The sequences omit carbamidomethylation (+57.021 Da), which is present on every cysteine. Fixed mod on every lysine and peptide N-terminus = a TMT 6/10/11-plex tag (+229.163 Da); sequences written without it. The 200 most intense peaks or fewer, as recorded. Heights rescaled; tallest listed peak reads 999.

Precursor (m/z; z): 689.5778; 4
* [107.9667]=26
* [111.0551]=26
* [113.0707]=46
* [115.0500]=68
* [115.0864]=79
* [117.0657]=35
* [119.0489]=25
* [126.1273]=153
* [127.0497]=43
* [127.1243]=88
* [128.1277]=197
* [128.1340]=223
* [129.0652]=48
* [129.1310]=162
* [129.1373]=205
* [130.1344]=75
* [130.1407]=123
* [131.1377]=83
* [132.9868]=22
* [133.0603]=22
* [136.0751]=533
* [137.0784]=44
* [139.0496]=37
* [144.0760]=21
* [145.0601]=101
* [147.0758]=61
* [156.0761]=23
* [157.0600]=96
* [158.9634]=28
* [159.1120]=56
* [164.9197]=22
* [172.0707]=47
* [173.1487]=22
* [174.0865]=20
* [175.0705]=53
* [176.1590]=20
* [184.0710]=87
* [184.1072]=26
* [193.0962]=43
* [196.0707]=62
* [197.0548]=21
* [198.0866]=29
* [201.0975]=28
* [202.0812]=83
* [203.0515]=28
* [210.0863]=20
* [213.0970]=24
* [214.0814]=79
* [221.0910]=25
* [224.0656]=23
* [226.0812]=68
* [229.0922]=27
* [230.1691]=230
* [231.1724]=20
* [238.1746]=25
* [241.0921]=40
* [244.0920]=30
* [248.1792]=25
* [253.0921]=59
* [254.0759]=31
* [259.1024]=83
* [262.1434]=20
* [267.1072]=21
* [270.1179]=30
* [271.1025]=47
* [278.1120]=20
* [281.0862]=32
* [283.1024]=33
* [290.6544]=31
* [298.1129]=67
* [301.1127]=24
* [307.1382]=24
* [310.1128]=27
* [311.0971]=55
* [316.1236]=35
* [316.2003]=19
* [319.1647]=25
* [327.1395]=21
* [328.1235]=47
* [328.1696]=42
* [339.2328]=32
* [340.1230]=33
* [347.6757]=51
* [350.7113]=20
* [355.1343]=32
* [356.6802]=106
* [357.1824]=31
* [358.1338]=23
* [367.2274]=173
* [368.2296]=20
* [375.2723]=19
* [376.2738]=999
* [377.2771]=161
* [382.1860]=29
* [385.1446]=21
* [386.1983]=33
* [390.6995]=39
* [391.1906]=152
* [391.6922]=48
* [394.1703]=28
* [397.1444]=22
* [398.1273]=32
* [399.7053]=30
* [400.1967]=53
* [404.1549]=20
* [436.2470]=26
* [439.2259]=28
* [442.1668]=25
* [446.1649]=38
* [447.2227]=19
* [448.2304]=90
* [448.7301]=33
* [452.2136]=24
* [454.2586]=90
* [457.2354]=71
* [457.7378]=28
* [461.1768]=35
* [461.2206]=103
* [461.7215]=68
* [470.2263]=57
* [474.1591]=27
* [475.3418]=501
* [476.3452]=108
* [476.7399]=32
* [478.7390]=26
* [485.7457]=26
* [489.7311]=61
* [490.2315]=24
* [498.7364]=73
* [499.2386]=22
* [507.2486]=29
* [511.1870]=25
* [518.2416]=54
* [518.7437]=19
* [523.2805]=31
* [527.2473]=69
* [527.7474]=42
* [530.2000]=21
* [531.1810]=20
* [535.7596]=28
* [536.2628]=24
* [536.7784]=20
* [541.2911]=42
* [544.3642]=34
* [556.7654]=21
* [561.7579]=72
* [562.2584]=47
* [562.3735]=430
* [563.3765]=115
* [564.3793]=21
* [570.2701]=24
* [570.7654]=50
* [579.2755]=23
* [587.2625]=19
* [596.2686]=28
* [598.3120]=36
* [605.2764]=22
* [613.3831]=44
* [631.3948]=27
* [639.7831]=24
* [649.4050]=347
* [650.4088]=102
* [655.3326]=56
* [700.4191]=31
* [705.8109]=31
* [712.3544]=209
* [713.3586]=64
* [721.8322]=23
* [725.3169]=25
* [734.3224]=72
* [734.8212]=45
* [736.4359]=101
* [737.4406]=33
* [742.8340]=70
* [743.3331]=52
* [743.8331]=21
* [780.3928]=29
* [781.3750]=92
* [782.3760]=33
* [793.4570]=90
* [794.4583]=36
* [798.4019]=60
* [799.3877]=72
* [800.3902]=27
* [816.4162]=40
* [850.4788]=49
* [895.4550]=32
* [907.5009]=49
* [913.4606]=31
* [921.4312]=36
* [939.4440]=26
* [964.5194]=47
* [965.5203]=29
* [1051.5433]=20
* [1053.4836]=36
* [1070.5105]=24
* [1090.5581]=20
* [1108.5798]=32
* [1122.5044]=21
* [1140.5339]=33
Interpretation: GGSGFSAGSSQGGM[Oxidation]SFGSGGGSGSSVK [good, 90%]
Modified residues: oxidation on M14
Chemical formula: C107[13C]8H181N31[15N]2O43S
Calculated mass: 2754.2921 Da
Precursor mass error: -3.6 ppm
Bond coverage: 10 of 26
From protein: Keratin, type II cytoskeletal 5 (Krt5, Q922U2)
Taxon: Mus musculus
Neutral mass: 2754.282 Da
Order not shown by the fragments: G1-F16, S22-G23
Marked peaks: 126.1273 reporter; 127.1243 reporter; 128.1277 reporter; 128.1340 reporter; 129.1310 reporter; 129.1373 reporter; 130.1344 reporter; 130.1407 reporter; 131.1377 reporter; 172.0707 internal-GGG; 184.0710 internal-GSG-H2O; 202.0812 internal-GSG; 230.1691 whole tag; 231.1724 whole tag isotope; 238.1746 y2 2+; 259.1024 internal-GSGG; 316.2003 y4-H2O 2+; 376.2738 y1; 377.2771 y1 isotope; 454.2586 y8 2+; 475.3418 y2; 476.3452 y2 isotope; 544.3642 y3-H2O; 562.3735 y3; 563.3765 y3 isotope; 564.3793 y3 2nd isotope; 631.3948 y4-H2O; 649.4050 y4; 650.4088 y4 isotope; 793.4570 y6; 794.4583 y6 isotope; 850.4788 y7; 907.5009 y8; 964.5194 y9; 965.5203 y9 isotope; 1051.5433 y10; 1090.5581 y11-H2O; 1108.5798 y11

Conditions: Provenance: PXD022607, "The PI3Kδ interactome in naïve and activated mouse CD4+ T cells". Material from Mus musculus was analysed. Experimental condition: material: CD4+ T cell blasts; extract: streptavidin affinity purification; mixed: p110δ-AviTag vs control pull-down, unstimulated vs TCR-stimulated. enzyme=trypsin. The instrument was Q Exactive Plus, and the fragmentation method was HCD.